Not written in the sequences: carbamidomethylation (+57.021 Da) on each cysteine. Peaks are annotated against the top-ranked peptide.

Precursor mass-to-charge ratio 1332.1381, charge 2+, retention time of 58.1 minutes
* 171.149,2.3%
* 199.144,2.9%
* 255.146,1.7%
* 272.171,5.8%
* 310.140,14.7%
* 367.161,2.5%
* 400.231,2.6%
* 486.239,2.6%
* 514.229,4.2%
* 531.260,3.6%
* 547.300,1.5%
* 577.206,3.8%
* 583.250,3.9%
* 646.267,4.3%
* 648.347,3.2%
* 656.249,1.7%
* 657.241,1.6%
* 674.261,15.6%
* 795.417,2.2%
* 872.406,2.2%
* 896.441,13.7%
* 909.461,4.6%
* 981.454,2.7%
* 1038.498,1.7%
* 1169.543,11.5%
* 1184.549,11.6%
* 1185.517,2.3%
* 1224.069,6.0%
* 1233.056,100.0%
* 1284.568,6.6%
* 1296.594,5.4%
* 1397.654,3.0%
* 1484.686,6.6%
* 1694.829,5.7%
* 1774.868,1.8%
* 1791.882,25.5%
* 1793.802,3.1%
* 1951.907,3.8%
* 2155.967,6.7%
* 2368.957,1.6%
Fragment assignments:
  171.15 a2
  199.14 b2
  255.15 y2-NH3
  272.17 y2
  310.14 int. PPN(+0.98)
  367.16 int. PPN(+0.98)G
  400.23 y3
  514.23 int. PPN(+0.98)GF
  547.30 y4
  577.21 int. PN(+0.98)GFC
  648.35 y5
  674.26 int. PPN(+0.98)GFC
  795.42 y6
  872.41 b8
  896.44 y15^2
  909.46 y7
  1038.50 y8
  1169.54 y9
  1184.55 y20^2
  1224.07 y21-H2O^2
  1233.06 y21^2
  1284.57 y10
  1397.65 y11
  1484.69 y12
  1694.83 y14
  1791.88 y15
  1951.91 y16
Proposed peptide: VVPPN(+0.98)GFCPPLSIDMENFTFQPR
Probability correct: 95%
Could also be: -
PTMs: deamidation on N5
Formula: C121H179N29O35S2
Mass error: +2.1 ppm
Bonds covered: 16 of 22
From protein: Histone demethylase JHD2 (JHD2, P47156)
Residues: 38-60
Protein's organism: Saccharomyces cerevisiae
Order not shown by the fragments: P4-F7, P10-L11, P22-R23

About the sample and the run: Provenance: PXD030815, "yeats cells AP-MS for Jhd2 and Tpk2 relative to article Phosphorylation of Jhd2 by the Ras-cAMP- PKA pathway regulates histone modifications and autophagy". The sample was obtained from Saccharomyces cerevisiae. Sample details: material: affinity-purified protein complexes from cell lysate; medium: YPD rich medium; time: grown to OD600 1.0; extract: anti-FLAG or IgG bead affinity purification, on-bead trypsin digest. The protein sample was treated with trypsin for digestion. Data were collected with HCD fragmentation on Q Exactive HF.